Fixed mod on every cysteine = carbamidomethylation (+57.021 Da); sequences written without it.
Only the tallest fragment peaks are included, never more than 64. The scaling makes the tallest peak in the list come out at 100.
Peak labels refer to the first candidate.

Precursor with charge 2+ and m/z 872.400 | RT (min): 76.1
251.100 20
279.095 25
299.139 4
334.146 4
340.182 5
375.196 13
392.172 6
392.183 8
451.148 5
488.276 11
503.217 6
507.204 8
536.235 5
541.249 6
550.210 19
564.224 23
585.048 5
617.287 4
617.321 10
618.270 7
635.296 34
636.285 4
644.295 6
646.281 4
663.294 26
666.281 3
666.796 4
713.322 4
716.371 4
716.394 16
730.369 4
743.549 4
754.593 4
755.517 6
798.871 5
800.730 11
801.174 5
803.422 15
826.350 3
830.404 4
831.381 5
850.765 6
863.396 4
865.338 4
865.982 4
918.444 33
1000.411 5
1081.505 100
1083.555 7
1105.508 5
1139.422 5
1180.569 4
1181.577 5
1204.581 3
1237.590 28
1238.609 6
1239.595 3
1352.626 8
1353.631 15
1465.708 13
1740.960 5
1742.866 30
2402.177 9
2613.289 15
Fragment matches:
375.20 → y3
488.28 → y4
617.32 → y5
716.39 → y6
803.42 → y7
918.44 → y8
1081.51 → y9
541.25 → y9^2
1180.57 → y10
1237.59 → y11
1352.63 → y12
1465.71 → y13
279.10 → b2
392.18 → b3
507.20 → b4
564.22 → b5
663.29 → b6
826.35 → b7
251.10 → a2
536.24 → a5
635.30 → a6
863.40 → p-H2O^2
1181.58 → y10 13C
Peptide candidates:
  DYIDGVYDSVELAER - confident
Molecular formula: C76H114N18O29; Calculated monoisotopic mass: 1742.7999 Da; Matched intensity: 61%; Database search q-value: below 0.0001; Order not fixed by the main ion series: D1-Y2, A13-R15

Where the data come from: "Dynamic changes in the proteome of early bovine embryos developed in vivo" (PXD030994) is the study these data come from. The sample was sourced from Bos taurus. The sample: strain: Holstein (donor dams); material: pooled embryos; setting: developed in vivo; time: 8-12 cell stage. Digested with trypsin. The instrument used was timsTOF Pro.